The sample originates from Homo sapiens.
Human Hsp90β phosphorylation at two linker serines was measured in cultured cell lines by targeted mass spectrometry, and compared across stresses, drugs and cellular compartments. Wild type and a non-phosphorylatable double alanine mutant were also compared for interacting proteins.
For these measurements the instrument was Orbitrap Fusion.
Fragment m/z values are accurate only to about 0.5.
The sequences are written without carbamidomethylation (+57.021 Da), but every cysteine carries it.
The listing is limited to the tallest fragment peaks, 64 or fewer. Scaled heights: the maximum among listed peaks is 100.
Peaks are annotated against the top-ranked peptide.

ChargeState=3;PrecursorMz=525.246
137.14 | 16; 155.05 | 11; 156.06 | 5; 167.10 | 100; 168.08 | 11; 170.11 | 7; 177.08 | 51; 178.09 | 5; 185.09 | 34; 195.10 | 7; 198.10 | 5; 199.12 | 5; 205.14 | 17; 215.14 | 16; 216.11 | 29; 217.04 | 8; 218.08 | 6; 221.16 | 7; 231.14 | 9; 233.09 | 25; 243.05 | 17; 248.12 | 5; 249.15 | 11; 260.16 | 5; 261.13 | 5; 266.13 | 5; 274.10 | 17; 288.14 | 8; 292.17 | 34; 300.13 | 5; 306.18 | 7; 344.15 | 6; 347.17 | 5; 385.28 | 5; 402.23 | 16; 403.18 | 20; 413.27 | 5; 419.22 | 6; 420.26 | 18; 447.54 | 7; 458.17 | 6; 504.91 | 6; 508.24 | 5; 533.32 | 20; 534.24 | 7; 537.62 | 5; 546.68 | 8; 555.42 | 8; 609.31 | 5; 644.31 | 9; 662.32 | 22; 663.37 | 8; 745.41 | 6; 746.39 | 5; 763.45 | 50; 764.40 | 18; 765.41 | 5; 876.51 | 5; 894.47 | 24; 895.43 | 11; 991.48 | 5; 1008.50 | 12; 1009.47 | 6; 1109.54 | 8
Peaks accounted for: y1-H2O at 137.14, y1 at 155.05, a2 at 233.09, b2-H2O at 243.05, b2 at 261.13, y2-H2O at 274.10, y2 at 292.17, b3-H2O at 300.13, y3-H2O at 402.23, y3-NH3 at 403.18, y3 at 420.26, y8++ at 504.91, y4 at 533.32, y4 isotope at 534.24, y9++ at 555.42, y5-H2O at 644.31, y5 at 662.32, y5 isotope at 663.37, y6-H2O at 745.41, y6 at 763.45, y6 isotope at 764.40, y7 at 894.47, y7 isotope at 895.43, y8-NH3 at 991.48, y8 at 1008.50, y8 isotope at 1009.47, y9 at 1109.54
Match: EMGFTNMTEIQHK[+8.0142] [99%]
Modified residues: a heavy SILAC label on K13
Theoretical neutral mass: 1572.7156 Da
Protein: ATP-dependent RNA helicase DDX18 (DDX18, Q9NVP1)
Location: 196-208